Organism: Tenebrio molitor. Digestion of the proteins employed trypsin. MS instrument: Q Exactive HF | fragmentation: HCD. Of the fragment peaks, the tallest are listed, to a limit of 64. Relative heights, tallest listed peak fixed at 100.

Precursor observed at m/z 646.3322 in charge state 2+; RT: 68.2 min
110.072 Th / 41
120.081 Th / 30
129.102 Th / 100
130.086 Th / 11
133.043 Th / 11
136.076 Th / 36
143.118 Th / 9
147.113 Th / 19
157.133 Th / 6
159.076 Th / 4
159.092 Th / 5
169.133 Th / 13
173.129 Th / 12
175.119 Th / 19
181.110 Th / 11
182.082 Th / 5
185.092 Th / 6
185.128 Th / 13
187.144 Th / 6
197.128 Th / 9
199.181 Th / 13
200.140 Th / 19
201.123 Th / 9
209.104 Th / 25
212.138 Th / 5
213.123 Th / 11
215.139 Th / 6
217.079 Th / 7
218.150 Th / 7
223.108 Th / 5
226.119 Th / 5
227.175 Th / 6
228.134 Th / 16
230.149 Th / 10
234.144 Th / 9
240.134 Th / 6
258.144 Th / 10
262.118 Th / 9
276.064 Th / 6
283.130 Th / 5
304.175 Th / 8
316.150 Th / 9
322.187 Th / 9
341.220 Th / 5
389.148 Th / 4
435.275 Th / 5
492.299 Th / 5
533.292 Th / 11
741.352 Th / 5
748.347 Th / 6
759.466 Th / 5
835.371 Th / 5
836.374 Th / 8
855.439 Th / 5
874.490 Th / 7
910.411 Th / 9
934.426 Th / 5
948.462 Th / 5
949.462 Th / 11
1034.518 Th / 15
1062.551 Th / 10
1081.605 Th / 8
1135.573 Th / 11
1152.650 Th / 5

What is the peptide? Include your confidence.
(cam)-VTC(cam)DILSVEAK (prob. 85%)

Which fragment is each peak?
a(1) 129.102
y(1)-NH3 130.086
immonium C(cam) 133.043
y(1) 147.113
y(2)-H2O 200.140
y(2)-NH3 201.123
y(2) 218.150
a(2) 230.149
b(2)-H2O 240.134
b(2) 258.144
int. SVE 316.150
int. C(cam)DI 389.148
y(5) 533.292
b(6)-H2O 741.352
y(7) 759.466
y(8) 874.490
y(9) 1034.518
y(10) 1135.573

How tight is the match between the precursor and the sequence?
theoretical_mz=646.3318; error=+0.7 ppm.

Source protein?
Tenecin-1 (Q27023), residues 42 to 52; number of other genes with the same peptide: 2.

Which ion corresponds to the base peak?
The peak at m/z 129.102 belongs to a(1), i.e. the first residue (V), charge 1+, minus CO.

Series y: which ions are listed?
y1, y2, y5, y7, y8, y9 and y10.